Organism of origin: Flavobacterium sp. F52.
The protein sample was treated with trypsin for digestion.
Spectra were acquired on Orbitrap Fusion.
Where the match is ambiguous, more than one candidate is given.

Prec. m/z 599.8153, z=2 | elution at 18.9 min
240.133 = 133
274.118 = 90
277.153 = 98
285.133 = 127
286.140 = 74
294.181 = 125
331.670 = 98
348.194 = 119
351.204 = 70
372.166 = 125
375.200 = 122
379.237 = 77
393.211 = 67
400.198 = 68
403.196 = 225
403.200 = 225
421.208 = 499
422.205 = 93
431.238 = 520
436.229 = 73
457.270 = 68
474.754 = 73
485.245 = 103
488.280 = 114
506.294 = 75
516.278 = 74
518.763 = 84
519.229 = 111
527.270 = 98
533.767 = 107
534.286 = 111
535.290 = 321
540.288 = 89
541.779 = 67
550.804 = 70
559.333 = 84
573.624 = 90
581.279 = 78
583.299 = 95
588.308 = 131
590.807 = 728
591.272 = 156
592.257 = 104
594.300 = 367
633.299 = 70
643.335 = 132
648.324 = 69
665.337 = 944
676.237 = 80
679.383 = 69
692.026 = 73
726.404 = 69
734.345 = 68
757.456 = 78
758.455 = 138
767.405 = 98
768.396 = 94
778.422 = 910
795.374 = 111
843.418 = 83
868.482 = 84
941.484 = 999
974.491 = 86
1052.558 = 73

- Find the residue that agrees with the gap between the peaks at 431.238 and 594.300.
  Gap 163.062: tyrosine (Y), residue mass 163.063.

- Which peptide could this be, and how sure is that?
    EKYLAYHFK (99%)

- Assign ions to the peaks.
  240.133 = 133 b(2)-18
274.118 = 90 ?
277.153 = 98 y(2)-17
285.133 = 127 int. HF
286.140 = 74 ?
294.181 = 125 y(2)
331.670 = 98 ?
348.194 = 119 ?
351.204 = 70 ?
372.166 = 125 int. AYH
375.200 = 122 ?
379.237 = 77 ?
393.211 = 67 a(3)
400.198 = 68 ?
403.196 = 225 b(3)-18
403.200 = 225 ?
421.208 = 499 b(3)
422.205 = 93 ?
431.238 = 520 y(3)
436.229 = 73 ?
457.270 = 68 ?
474.754 = 73 ?
485.245 = 103 int. LAYH
488.280 = 114 ?
506.294 = 75 a(4)
516.278 = 74 b(4)-18
518.763 = 84 ?
519.229 = 111 ?
527.270 = 98 ?
533.767 = 107 ?
534.286 = 111 b(4)
535.290 = 321 y(8)^2
540.288 = 89 ?
541.779 = 67 ?
550.804 = 70 ?
559.333 = 84 ?
573.624 = 90 ?
581.279 = 78 ?
583.299 = 95 ?
588.308 = 131 b(5)-17
590.807 = 728 p-18^2
591.272 = 156 ?
592.257 = 104 ?
594.300 = 367 y(4)
633.299 = 70 ?
643.335 = 132 ?
648.324 = 69 ?
665.337 = 944 y(5)
676.237 = 80 ?
679.383 = 69 ?
692.026 = 73 ?
726.404 = 69 ?
734.345 = 68 ?
757.456 = 78 ?
758.455 = 138 ?
767.405 = 98 ?
768.396 = 94 b(6)
778.422 = 910 y(6)
795.374 = 111 ?
843.418 = 83 ?
868.482 = 84 ?
941.484 = 999 y(7)
974.491 = 86 ?
1052.558 = 73 y(8)-17

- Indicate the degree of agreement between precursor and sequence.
  Computed m/z 599.8164, giving -1.8 ppm error.

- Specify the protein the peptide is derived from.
  Protein involved in gliding motility GldM (BB050_00767, A0AAC9CZD7, Flavobacterium anhuiense), residues 185 to 193 (shared; other genes: 2).

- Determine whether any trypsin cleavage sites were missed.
  Yes, 1: after K2.